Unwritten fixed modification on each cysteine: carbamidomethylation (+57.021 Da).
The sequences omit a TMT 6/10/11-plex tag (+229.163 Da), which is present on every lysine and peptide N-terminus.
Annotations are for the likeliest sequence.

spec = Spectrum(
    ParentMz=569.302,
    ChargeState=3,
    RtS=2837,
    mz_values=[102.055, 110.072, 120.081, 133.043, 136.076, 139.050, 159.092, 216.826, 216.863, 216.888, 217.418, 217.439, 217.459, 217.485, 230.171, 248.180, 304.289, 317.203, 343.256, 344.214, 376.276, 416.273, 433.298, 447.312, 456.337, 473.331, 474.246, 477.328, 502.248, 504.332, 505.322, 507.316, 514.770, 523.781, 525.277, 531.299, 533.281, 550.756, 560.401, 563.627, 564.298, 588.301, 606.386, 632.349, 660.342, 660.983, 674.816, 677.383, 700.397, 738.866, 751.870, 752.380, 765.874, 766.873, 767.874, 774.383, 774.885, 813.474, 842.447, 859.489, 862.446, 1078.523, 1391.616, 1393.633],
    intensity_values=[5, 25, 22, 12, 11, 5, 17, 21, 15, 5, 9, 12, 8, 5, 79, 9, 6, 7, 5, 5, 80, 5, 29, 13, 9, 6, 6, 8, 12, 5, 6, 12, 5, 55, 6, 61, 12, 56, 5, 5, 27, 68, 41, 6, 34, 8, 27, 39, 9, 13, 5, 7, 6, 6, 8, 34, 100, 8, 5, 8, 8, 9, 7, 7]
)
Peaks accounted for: y1 = 376.276, y2 = 507.316, y3 = 606.386, y6++ = 474.246, y7++ = 523.781, y8++ = 588.301, b1 = 317.203, b2 = 416.273, b3 = 531.299, b4 = 660.342, y7-H2O++ = 514.770, a4 = 632.349, precursor-NH3+++ = 563.627, imm(E) = 102.055, imm(F) = 120.081, cleaved tag = 230.171
Potential peptides:
1. SVDEVFGDVMK + a sodium ion in place of a proton (+21.982 Da) (site open)	0.90
Protein match: UMP-CMP kinase (Cmpk1, Q4KM73) | Protein positions: 180-190

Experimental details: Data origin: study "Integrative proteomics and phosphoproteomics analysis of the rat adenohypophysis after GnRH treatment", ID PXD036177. Sample from Rattus norvegicus. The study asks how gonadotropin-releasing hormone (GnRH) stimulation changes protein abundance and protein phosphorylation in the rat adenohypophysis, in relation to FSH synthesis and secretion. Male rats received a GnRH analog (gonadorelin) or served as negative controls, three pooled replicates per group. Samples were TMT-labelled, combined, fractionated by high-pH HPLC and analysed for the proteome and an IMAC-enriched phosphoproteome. Sample conditions: material: adenohypophysis; multiplexed conditions: negative control and GnRH (gonadorelin) treated. enzyme=trypsin. The instrument in this experiment was Q Exactive HF; ions were fragmented by HCD.